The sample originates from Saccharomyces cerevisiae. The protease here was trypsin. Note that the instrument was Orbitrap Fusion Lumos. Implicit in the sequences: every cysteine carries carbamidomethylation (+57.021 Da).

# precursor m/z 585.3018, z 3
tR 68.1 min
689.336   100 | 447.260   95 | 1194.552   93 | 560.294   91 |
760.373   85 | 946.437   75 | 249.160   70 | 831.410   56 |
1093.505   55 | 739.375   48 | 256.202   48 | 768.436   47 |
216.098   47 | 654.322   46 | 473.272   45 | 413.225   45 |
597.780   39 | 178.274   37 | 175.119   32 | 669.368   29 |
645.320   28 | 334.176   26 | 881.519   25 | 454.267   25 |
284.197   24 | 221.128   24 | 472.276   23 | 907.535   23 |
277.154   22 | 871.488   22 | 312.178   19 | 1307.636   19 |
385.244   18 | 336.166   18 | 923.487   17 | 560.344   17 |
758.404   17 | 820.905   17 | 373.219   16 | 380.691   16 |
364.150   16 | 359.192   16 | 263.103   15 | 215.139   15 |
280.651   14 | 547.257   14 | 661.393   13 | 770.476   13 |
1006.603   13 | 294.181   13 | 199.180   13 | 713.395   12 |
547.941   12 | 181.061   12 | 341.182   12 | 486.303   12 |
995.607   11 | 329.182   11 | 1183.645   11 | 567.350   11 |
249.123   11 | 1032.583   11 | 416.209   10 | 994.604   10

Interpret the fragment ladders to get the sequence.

In neutral form, the 3+ precursor at m/z 585.3018 has a mass of 1752.884 Da.

y-ion ladder, read starting at the C-terminus, from H2O plus a proton (19.018):
y1 175.119: +156.101 = R
y2 312.178: +137.059 = H
y3 413.225: +101.047 = T
y4 560.294: +147.069 = F
y5 689.336: +129.042 = E
y6 760.373: +71.037 = A
y7 831.410: +71.037 = A
y8 946.437: +115.027 = D
y9 1093.505: +147.068 = F
y10 1194.552: +101.047 = T
y11 1307.636: +113.084 = L/I
From: last y ion; to: whole peptide (MH+); difference: 446.25 = an open gap

b ions: N-terminus first, starting mass one proton (1.007):
b2 277.154: +276.147 = possibly L/I + Y
b(n) 447.260: +170.106 = possibly A + V, or G + L/I
b(n) 560.344: +113.084 = L/I
b(n) 661.393: +101.049 = T
b(n) 923.487: +262.094 = possibly D + F, or M + M

Partial sequence: [276.147 Da][170.106 Da]LTFDAAEFTHR. L = Leu or Ile.

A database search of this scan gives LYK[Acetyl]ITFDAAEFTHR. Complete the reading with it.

276.147 Da is LY, whose residues add up to 276.147.
170.106 Da is K[Acetyl], whose residues add up to 170.106.
Calculated mass 1752.884 Da; observed 1752.884 Da.

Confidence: probable
Marked peaks:
175.119: y1 +R
312.178: y2 +H
413.225: y3 +T
560.294: y4 +F
280.651: y4++
689.336: y5 +E
760.373: y6 +A
380.691: y6++
831.410: y7 +A
416.209: y7++
946.437: y8 +D
1093.505: y9 +F
547.257: y9++
1194.552: y10 +T
597.780: y10++
1307.636: y11 +I
654.322: y11++
739.375: y12++ +K[Acetyl]
820.905: y13++ +Y
277.154: b2 +LY
447.260: b3 +K[Acetyl]
560.344: b4 +I
661.393: b5 +T
923.487: b7 +FD
336.166: y5-H2O++
645.320: y11-H2O++
249.160: a2
215.139: int. IT
221.128: int. TF-CO
249.123: int. TF
256.202: int. K[Acetyl]I-CO
263.103: int. FD
284.197: int. K[Acetyl]I
334.176: int. YK[Acetyl]
364.150: int. TFD
385.244: int. K[Acetyl]IT